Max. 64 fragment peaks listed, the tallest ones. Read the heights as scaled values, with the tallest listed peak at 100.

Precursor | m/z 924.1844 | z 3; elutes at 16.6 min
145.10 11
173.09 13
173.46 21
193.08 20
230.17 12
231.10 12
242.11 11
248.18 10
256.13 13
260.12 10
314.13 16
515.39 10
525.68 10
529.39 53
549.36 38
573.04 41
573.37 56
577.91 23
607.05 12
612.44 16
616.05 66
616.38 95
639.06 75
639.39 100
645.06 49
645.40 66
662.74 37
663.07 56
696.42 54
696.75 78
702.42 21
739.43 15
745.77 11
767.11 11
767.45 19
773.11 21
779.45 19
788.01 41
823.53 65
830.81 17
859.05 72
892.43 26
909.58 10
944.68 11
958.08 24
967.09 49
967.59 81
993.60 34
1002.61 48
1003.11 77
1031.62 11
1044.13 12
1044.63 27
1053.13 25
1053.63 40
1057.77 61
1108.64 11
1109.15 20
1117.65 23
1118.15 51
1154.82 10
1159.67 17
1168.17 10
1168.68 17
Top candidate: (+229.16)-K(+229.16)K(+229.16)LPPPPEAAESATETATASS
Probability: 99%
Modified residues: a TMT 6/10/11-plex tag on the N-terminus, a TMT 6/10/11-plex tag on K1 and a TMT 6/10/11-plex tag on K2 | Chemical formula: C113[13C]12H207N26[15N]3O40 | Theoretical neutral mass: 2769.5369 Da | Matched intensity: 46% | Bonds covered: 12 of 20 | Protein: Uncharacterized protein (CTHT_0013790, G0S1J2)
Explained peaks:
193.08: y2
230.17: tag ion
242.11: internal-SAT-H2O
260.12: internal-SAT
529.39: b3 2+
577.91: b4 2+
788.01: b8 2+
823.53: b9 2+
859.05: b10 2+
944.68: b2
958.08: b12-H2O 2+
967.09: b12 2+
967.59: b12 2+ isotope
993.60: b13-H2O 2+
1002.61: b13 2+
1003.11: b13 2+ isotope
1044.13: b14-H2O 2+
1044.63: b14-H2O 2+ isotope
1053.13: b14 2+
1053.63: b14 2+ isotope
1057.77: b3
1108.64: b15-H2O 2+
1109.15: b15-NH3 2+
1117.65: b15 2+
1118.15: b15 2+ isotope
1154.82: b4
1159.67: b16-NH3 2+
1168.17: b16 2+
1168.68: b16 2+ isotope

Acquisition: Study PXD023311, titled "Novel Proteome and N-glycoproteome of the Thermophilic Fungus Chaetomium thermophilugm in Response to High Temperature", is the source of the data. Sample: Thermochaetoides thermophila. Recorded for this sample: strain: CGMCC 3.17990; material: mycelium; medium: CCM medium; time: 3 days growth; temperature: 30, 50 and 55 °C mixed in one TMT set; fraction: 18. Proteins were subjected to digestion with trypsin. Precursors were fragmented using HCD; instrument: Q Exactive Plus.